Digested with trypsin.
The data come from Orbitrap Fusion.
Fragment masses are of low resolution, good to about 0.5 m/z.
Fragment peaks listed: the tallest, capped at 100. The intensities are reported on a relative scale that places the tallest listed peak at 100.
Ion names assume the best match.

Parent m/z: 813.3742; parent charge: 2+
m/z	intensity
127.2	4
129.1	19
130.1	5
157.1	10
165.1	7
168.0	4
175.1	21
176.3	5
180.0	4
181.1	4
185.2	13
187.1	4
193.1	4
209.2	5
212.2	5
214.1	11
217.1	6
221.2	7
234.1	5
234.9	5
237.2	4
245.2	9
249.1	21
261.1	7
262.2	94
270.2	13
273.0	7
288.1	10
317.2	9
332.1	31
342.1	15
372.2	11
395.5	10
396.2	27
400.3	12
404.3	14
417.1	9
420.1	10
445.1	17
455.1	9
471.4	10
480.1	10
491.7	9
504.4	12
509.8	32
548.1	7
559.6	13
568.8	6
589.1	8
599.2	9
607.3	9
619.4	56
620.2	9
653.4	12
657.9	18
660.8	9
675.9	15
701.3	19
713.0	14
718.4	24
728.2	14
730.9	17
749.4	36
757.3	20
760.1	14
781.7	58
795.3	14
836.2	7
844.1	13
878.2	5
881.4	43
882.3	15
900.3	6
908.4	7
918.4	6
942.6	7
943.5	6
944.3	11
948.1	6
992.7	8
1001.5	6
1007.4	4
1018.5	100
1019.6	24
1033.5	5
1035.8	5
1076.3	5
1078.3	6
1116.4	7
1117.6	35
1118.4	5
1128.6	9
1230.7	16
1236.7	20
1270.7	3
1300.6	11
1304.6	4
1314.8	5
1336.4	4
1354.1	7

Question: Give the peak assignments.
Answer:
| m/z | ion |
|---|---|
| 157.1 | y1-H2O |
| 175.1 | y1 |
| 221.2 | a2 |
| 245.2 | y2-NH3 |
| 249.1 | b2 |
| 262.2 | y2 |
| 396.2 | b3 |
| 504.4 | b8++ |
| 509.8 | y9++ |
| 619.4 | y6 |
| 620.2 | y6 isotope |
| 718.4 | y7 |
| 881.4 | y8 |
| 882.3 | y8 isotope |
| 908.4 | b7 |
| 1001.5 | y9-NH3 |
| 1007.4 | b8 |
| 1018.5 | y9 |
| 1019.6 | y9 isotope |
| 1117.6 | y10 |
| 1118.4 | y10 isotope |
| 1230.7 | y11 |

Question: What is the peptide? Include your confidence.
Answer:
  TM(ox)M(ox)LVHYVGNADSR 99%

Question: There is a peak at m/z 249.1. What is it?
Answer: m/z 249.1 corresponds to b2, i.e. the first 2 residues (TM), charge 1+.

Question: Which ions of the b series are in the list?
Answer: b2, b3, b7 and b8.